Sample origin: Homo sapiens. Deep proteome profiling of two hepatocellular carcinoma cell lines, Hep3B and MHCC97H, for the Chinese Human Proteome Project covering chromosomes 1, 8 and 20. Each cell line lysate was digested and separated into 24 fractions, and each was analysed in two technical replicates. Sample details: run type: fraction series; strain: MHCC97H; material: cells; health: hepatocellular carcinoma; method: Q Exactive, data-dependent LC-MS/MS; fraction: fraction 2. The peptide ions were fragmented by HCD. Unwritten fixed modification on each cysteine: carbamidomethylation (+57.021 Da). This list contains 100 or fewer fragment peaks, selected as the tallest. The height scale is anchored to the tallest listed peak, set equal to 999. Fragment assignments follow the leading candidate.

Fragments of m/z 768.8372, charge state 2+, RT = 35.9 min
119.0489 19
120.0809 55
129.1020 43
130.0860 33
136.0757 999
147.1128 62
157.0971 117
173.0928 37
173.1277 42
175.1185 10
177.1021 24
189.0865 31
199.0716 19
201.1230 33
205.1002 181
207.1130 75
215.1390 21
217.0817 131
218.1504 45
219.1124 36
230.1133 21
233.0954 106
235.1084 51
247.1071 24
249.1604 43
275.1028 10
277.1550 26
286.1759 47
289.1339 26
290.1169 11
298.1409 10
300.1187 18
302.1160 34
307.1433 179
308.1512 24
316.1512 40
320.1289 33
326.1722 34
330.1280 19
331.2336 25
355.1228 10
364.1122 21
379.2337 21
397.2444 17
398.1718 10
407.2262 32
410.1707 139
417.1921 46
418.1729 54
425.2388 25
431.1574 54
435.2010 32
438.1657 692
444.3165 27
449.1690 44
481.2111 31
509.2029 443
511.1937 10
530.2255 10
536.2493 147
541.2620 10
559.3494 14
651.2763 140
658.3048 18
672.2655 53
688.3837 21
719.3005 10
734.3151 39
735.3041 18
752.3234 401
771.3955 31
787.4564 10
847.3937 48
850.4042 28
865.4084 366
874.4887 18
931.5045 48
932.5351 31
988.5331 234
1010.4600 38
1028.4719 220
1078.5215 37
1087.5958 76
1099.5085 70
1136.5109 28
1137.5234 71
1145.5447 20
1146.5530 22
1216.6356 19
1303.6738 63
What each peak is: 147.1128 (y1), 307.1433 (y2), 435.2010 (y3), 536.2493 (y4), 651.2763 (y5), 752.3234 (y6), 865.4084 (y7), 1028.4719 (y8), 1099.5085 (y9), 275.1028 (b2), 438.1657 (b3), 509.2029 (b4), 672.2655 (b5), 129.1020 (y1-H2O), 130.0860 (y1-NH3), 289.1339 (y2-H2O), 290.1169 (y2-NH3), 417.1921 (y3-H2O), 418.1729 (y3-NH3), 734.3151 (y6-H2O), 735.3041 (y6-NH3), 847.3937 (y7-H2O), 1010.4600 (y8-H2O), 247.1071 (a2), 410.1707 (a3), 481.2111 (a4), 189.0865 (internal TD-CO), 199.0716 (internal TD-H2O), 207.1130 (internal YA-CO), 215.1390 (internal LT), 217.0817 (internal TD), 230.1133 (internal TQ), 235.1084 (internal YA), 249.1604 (internal YL-CO), 277.1550 (internal YL), 398.1718 (internal YYA), 136.0757 (immonium Y)
Peptide: [Gln->pyro-Glu]-QYYAYLTDTQCK [very strong]
Modified residues: cyclisation to pyroglutamate on the N-terminus
Formula: C69H97N15O23S
Matched intensity: 70%
Cleavages seen: 10 of 11
From protein: Phosphatidylserine synthase 1 (PTDSS1, P48651)
Position in protein: 337-348
Protein's organism: Homo sapiens
Measured neutral mass: 1535.660 Da
Residues the ladder does not order: Q1-Y2